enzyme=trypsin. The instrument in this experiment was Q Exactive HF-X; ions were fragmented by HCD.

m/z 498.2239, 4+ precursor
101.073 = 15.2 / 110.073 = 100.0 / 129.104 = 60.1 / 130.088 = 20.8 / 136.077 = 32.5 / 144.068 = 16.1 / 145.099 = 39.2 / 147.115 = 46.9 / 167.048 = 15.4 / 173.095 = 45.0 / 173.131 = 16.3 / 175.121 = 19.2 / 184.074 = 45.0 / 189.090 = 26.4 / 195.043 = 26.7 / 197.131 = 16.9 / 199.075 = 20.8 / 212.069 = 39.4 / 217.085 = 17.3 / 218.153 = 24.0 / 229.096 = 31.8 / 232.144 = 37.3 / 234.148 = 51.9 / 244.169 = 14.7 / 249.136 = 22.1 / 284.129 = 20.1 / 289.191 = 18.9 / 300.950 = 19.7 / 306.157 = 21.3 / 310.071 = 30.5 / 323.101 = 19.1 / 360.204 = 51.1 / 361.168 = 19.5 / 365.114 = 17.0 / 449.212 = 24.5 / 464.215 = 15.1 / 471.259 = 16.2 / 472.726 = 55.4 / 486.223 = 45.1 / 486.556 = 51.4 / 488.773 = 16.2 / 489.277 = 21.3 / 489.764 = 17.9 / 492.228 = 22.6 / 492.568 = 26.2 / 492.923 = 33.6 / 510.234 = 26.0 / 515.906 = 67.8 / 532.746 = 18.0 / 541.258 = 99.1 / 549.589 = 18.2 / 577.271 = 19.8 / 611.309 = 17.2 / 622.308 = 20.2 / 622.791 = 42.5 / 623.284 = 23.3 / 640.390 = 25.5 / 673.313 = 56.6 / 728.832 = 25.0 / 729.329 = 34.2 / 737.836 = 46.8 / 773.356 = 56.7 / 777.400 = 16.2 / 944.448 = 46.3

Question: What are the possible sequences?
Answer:
1) NNDTAETYHGFENHQGR (prob. 99%)

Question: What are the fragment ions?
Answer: 175.121 -> y1; 232.144 -> y2; 360.204 -> y3; 249.136 -> y4(2+); 611.309 -> y5; 306.157 -> y5(2+); 944.448 -> y8; 472.726 -> y8(2+); 541.258 -> y9(2+); 622.791 -> y10(2+); 673.313 -> y11(2+); 449.212 -> y11(3+); 737.836 -> y12(2+); 492.228 -> y12(3+); 773.356 -> y13(2+); 515.906 -> y13(3+); 549.589 -> y14(3+); 229.096 -> b2; 464.215 -> y8-NH3(2+); 532.746 -> y9-NH3(2+); 728.832 -> y12-H2O(2+); 729.329 -> y12-NH3(2+); 212.069 -> b2-NH3; 145.099 -> int TA-CO; 173.095 -> int TA; 189.090 -> int DT-CO; 199.075 -> int DT-H2O; 217.085 -> int DT; 101.073 -> imm(Q); 110.073 -> imm(H); 136.077 -> imm(Y)

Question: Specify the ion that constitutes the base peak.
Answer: m/z 110.073 is imm(H): the immonium ion of histidine.

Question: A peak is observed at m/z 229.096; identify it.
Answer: m/z 229.096 is labelled b2, which refers to the first 2 residues (NN), charge 1+.